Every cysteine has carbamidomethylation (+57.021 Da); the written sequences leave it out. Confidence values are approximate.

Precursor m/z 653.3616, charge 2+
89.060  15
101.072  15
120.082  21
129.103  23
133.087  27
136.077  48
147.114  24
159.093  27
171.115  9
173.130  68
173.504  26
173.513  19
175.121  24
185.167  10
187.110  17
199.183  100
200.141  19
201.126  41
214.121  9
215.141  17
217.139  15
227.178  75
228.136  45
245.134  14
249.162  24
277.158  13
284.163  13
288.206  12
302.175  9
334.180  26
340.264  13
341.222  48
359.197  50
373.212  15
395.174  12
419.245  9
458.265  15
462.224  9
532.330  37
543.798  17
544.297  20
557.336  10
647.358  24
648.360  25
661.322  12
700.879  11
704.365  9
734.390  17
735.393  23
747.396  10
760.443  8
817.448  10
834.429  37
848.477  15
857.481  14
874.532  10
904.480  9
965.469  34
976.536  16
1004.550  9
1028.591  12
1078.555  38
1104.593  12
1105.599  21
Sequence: SLTFSNVVVPDK
Estimated confidence: near certain
Mods: none | Elemental formula: C59H96N14O19 | Species: Saccharomyces cerevisiae
Fragment annotation:
- 120.082: imm F
- 129.103: y1-H2O
- 147.114: y1
- 173.130: a2
- 201.126: b2
- 284.163: b3-H2O
- 302.175: b3
- 359.197: y3
- 458.265: y4
- 544.297: y10-H2O++
- 557.336: y5
- 857.481: y8
- 1004.550: y9
- 1105.599: y10

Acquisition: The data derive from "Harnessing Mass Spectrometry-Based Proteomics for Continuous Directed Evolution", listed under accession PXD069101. The biological source of the sample is Saccharomyces cerevisiae. The sample: method: nano C18 LC, Orbitrap Fusion DDA, label-free. Cleavage enzyme: trypsin. The technique used to fragment the peptides was HCD.